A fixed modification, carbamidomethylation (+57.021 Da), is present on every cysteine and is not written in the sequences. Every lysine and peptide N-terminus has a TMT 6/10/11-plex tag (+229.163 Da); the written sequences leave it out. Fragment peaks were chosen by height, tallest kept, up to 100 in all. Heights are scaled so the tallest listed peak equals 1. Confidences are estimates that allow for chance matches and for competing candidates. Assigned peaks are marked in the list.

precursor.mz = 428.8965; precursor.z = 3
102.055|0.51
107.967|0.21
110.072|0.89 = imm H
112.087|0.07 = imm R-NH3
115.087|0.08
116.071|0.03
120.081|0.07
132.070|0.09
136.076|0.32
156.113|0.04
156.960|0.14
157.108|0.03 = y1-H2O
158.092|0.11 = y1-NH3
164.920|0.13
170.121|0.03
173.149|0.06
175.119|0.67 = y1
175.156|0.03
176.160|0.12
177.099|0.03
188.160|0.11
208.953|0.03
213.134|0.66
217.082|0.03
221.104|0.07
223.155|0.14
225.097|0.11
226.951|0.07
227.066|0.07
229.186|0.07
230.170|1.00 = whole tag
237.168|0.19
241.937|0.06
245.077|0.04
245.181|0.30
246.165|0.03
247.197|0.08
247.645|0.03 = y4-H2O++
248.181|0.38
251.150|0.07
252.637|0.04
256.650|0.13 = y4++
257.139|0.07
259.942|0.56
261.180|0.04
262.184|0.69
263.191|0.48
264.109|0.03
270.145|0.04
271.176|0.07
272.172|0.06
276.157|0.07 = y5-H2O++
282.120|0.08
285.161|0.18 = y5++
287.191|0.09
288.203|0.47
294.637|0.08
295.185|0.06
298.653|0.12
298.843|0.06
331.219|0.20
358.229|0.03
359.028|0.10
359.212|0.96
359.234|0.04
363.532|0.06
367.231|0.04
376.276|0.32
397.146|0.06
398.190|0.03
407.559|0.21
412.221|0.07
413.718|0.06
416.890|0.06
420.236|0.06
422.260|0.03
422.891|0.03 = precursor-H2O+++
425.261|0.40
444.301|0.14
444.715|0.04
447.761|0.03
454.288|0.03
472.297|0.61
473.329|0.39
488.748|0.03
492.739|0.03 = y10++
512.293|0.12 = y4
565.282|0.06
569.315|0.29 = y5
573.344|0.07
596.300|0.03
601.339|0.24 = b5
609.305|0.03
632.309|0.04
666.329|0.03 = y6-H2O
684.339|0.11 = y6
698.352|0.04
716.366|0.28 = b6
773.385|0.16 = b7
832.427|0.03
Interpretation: AAAGTDGLSHR
Reliability: 0.80
Measured neutral mass: 1283.668 Da

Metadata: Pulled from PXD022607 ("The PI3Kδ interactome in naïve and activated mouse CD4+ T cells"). The sample is from Mus musculus. Proteins were proteolysed with trypsin. The peptide ions were fragmented by HCD; the mass spectrometer was Q Exactive Plus.